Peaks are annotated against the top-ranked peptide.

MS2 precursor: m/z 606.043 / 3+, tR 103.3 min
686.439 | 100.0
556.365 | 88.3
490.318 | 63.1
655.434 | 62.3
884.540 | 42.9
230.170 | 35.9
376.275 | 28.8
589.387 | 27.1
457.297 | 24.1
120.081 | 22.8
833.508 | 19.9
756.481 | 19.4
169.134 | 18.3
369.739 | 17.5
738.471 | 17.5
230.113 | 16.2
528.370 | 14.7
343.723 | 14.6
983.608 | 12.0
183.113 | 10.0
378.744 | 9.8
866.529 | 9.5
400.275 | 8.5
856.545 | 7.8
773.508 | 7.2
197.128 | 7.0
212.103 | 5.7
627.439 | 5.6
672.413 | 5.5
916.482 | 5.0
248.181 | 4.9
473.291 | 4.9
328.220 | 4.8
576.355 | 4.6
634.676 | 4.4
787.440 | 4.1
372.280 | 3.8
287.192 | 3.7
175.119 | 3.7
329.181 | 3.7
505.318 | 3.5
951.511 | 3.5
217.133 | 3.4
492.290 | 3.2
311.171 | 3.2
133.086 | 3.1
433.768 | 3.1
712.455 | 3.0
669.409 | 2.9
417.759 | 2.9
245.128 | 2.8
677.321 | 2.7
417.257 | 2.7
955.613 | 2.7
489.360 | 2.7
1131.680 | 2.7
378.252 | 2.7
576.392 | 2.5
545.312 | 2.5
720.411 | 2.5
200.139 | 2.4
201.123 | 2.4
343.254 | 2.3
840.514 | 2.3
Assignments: y1 at 376.275 | y2 at 490.318 | y3 at 589.387 | y4 at 686.439 | y4^2 at 343.723 | y5 at 833.508 | y5^2 at 417.257 | b1 at 287.192 | b2 at 400.275 | b3 at 457.297 | b4 at 556.365 | b5 at 655.434 | b6 at 756.481 | b7 at 884.540 | b8 at 983.608 | y2-NH3 at 473.291 | y4-NH3 at 669.409 | b6-H2O at 738.471 | b7-H2O at 866.529 | a2 at 372.280 | a4 at 528.370 | a5 at 627.439 | a7 at 856.545 | a8 at 955.613 | PV-CO internal at 169.134 | VT-H2O internal at 183.113 | PV internal at 197.128 | VT internal at 201.123 | TQ-H2O internal at 212.103 | FP-CO internal at 217.133 | TQ internal at 230.113 | FP internal at 245.128 | PVN internal at 311.171 | VTQ internal at 329.181 | F immonium at 120.081 | whole tag at 230.170 | y5^2+i at 417.759
Sequence: (tmt)-GIGVVTQVFPVNK(tmt) - 99%
Modified residues: a TMT 6/10/11-plex tag on the N-terminus and a TMT 6/10/11-plex tag on K13; Molecular formula: C79[13C]8H144N18[15N]2O21; Calculated mass: 1815.1024 Da; Matched intensity: 86%; Cleavages seen: 12 of 12; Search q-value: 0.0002; Protein match: SD03629p (Gtpbp2, Q960F7); Species: Drosophila melanogaster; Neutral mass: 1815.107 Da

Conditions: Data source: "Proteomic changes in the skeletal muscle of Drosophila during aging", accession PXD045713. This one is from Drosophila melanogaster. Sample details: run type: fraction series; strain: w1118; material: thorax (skeletal muscle), male; mixed conditions: age 1 week and 8 weeks; fraction: 13. enzyme=trypsin. Spectra from Orbitrap Fusion, fragmentation method HCD.